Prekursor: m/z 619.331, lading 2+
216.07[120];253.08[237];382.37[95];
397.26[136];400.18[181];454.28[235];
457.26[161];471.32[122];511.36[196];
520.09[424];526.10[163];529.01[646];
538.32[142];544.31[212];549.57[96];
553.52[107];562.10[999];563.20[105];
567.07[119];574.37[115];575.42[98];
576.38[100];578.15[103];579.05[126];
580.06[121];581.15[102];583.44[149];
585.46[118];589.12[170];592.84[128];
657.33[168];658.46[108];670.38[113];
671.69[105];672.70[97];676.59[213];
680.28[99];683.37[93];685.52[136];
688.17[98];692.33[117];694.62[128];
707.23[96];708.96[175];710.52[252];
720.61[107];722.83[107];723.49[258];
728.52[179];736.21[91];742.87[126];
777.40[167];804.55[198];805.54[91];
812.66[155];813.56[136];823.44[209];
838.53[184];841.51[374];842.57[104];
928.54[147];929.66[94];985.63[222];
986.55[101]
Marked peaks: 253.08 is b2 | 397.26 is y3 | 400.18 is b3 | 511.36 is b4-NH3 | 529.01 is b9^2 | 562.10 is y9^2 | 710.52 is y6 | 728.52 is b6 | 838.53 is y7 | 841.51 is b7 | 842.57 is b7 isotope | 928.54 is b8 | 929.66 is b8 isotope | 985.63 is y8 | 986.55 is y8 isotope
Best match: DHFKSLISKY
P(correct): 0.99
Modifications: none
Chemical formula: C58H88N14O16
Calculated mass: 1236.6503 Da
Intensity explained: 37%
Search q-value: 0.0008
Protein match: Alpha-amylase 3 (aah3, Q9Y7S9)
Location: 212-221
Organism: Schizosaccharomyces pombe
Measured neutral mass: 1236.647 Da

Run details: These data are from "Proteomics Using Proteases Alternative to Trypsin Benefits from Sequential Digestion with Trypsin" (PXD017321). Source species: Schizosaccharomyces pombe OY26. Sample details: strain: oy26; material: whole cell lysate; extract: in-gel digest with AspN. Protein cleavage by Asp-N. The peptide ions were fragmented by CID; the mass spectrometer was LTQ Orbitrap Elite. Fragment masses are of low resolution, good to about 0.5 m/z.